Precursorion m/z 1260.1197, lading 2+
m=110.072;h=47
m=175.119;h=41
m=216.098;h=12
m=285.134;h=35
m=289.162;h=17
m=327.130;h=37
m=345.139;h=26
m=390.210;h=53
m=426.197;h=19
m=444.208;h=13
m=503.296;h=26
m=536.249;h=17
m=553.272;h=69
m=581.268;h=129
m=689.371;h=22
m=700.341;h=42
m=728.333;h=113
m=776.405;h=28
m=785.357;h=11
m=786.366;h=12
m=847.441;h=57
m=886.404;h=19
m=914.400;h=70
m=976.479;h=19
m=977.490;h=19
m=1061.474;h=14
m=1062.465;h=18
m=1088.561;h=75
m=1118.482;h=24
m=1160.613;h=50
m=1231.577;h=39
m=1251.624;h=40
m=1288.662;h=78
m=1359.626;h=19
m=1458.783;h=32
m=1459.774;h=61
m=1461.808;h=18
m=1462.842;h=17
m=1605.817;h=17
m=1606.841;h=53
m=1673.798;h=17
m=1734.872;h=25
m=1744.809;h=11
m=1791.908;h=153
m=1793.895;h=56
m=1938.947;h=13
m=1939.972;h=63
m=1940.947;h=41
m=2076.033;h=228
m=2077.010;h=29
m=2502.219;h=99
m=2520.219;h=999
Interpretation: GGTEVHFGEFGIQALEASWITNR
Match confidence: almost certain, 99%
Formula: C113H167N31O35
Matched intensity: 51%
Backbone bonds with an ion: 19 of 22
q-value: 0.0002
From protein: Large ribosomal subunit protein uL16 (rplP, P14577)
Position in protein: 23-45
Neutral mass: 2518.225 Da
Order not fixed by the main ion series: G1-T3, A14-L15
Ions assigned: 175.119 (y1); 289.162 (y2); 390.210 (y3); 503.296 (y4); 689.371 (y5); 776.405 (y6); 847.441 (y7); 976.479 (y8); 1160.613 (y10); 1288.662 (y11); 1458.783 (y13); 1605.817 (y14); 1734.872 (y15); 1791.908 (y16); 1938.947 (y17); 2076.033 (y18); 216.098 (b3); 345.139 (b4); 444.208 (b5); 581.268 (b6); 728.333 (b7); 785.357 (b8); 914.400 (b9); 1061.474 (b10); 1118.482 (b11); 1231.577 (b12); 1359.626 (b13); 327.130 (b4-H2O); 426.197 (b5-H2O); 553.272 (a6); 700.341 (a7); 886.404 (a9); 1251.624 (precursor-NH3 2+); 285.134 (int HF); 110.072 (imm(H)); 977.490 (y8 iso1)

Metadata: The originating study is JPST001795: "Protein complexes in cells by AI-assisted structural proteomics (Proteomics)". The analysed material came from Bacillus subtilis subsp. subtilis str. 168. The sample: strain: 168. Proteolysis was carried out with trypsin. Instrument: Q Exactive.